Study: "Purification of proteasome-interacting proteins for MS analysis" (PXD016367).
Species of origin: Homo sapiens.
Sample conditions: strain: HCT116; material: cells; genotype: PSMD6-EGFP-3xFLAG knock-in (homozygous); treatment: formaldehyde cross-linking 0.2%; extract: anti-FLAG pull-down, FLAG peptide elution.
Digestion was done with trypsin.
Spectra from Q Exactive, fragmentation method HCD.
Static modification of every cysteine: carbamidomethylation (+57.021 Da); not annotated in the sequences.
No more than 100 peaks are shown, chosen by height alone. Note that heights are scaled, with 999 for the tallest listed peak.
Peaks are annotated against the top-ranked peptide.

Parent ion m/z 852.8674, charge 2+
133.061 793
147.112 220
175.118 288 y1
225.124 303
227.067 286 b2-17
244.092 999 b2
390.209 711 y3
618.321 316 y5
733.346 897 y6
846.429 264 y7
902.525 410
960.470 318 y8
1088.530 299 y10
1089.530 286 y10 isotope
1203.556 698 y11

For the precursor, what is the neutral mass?
It comes to 1703.720 Da, via (m/z − 1.00728) × 2.

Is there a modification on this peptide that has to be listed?
No reportable modification.

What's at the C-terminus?
R, arginine.

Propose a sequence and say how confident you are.
DQEEDGANIDLDSQR, probability 99%

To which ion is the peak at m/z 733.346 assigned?
m/z 733.346 = y6; the last 6 residues (DLDSQR), charge 1+.

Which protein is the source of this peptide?
26S proteasome regulatory subunit 6A (PSMC3, P17980), residues 103 to 117.